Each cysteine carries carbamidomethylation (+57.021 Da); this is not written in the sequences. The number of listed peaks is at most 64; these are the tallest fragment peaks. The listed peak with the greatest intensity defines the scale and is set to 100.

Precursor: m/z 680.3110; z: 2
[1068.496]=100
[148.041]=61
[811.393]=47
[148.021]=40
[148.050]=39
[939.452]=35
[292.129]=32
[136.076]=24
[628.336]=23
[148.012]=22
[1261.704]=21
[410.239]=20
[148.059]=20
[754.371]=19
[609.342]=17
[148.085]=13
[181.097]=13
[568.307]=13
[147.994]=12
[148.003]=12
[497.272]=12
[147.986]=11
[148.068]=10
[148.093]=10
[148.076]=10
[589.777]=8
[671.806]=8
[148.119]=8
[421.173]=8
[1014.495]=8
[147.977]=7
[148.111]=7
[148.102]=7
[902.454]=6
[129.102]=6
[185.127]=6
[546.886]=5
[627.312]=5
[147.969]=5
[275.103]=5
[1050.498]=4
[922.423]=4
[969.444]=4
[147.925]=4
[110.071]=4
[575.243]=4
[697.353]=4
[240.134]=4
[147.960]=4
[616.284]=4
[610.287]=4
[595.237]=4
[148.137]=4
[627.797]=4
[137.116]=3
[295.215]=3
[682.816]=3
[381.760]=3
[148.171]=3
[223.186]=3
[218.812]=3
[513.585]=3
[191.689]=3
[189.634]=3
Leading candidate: YQEQGGEASPQR[Label:13C(6)15N(4)], confident, 99%
Theoretical neutral mass: 1358.6090 Da; Mass error: -1.2 ppm; Intensity explained: 41%; Bond coverage: 9 of 11; Taxon: Homo sapiens; Precursor neutral mass: 1358.607 Da
What each peak is: imm Y = 136.076 | y(1)+ = 185.127 | b(2)-NH3+ = 275.103 | b(2)+ = 292.129 | y(3)+ = 410.239 | b(3)+ = 421.173 | y(4)+ = 497.272 | y(5)+ = 568.307 | y(11)-H2O++ = 589.777 | y(6)+ = 697.353 | y(7)+ = 754.371 | y(8)+ = 811.393 | y(9)-NH3+ = 922.423 | y(9)+ = 939.452 | y(10)+ = 1068.496

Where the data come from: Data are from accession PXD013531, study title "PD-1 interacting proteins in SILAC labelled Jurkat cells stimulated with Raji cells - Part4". In terms of species, the sample is from Homo sapiens. The study identifies proteins that interact with PD-1 in Jurkat T cells expressing Twin-Strep-tagged PD-1 after contact with SILAC heavy-labelled Raji B cells, expressing or lacking PD-L1, that present the superantigen SEE. Cells were analysed before stimulation and after 2 min of stimulation, in three independent replicates. Experimental condition: strain: Jurkat T cells with heavy-labelled Raji B cells; material: PD-1-OST affinity-purified complexes from cell lysate; extract: Strep-Tactin affinity purification. Proteins were proteolysed with trypsin. For these measurements the instrument was Orbitrap Fusion Lumos. Charge deconvolution was applied to those fragments whose charge was readable.